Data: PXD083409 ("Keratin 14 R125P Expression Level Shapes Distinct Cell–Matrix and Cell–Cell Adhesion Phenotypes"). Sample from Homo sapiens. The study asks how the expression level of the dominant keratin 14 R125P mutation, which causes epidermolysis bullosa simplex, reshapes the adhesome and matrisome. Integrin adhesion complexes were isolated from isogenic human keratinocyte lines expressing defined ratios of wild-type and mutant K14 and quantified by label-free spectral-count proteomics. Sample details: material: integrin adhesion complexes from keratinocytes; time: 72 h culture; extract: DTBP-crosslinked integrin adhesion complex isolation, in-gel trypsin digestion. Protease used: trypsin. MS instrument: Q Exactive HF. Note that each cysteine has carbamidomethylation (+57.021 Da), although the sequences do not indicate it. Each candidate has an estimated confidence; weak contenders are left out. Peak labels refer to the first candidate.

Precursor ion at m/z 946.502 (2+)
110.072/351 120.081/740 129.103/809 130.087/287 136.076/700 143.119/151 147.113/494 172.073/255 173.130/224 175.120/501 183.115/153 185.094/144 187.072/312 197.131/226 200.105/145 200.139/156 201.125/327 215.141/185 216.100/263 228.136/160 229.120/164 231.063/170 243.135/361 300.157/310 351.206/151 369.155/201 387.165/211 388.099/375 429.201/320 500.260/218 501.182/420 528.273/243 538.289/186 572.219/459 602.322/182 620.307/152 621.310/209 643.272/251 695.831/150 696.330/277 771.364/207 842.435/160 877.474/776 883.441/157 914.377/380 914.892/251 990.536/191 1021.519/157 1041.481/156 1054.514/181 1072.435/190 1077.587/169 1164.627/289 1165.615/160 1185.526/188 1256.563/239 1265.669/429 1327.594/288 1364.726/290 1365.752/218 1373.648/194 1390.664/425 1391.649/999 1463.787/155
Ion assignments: y1 (147.113); y4 (538.289); y7 (877.474); y9 (1077.587); y10 (1164.627); y11 (1265.669); y12 (1364.726); y13 (1463.787); b2 (187.072); b3 (300.157); b4 (429.201); b5 (528.273); y1-H2O (129.103); y1-NH3 (130.087); int. PELYV (602.322); imm Y (136.076)
Best hit: GEIEVVTSSLPELYVEK
Match confidence: 99%
Modifications: none
Formula: C85H138N18O30
Calculated monoisotopic mass: 1890.9826 Da
Intensity explained: 32%
Protein: Periodic tryptophan protein 2 homolog (PWP2, Q15269)
Location: 785-801
Taxon: Homo sapiens
Order taken from the database: G1-E2, S9-L10, P11-L13, Y14-E16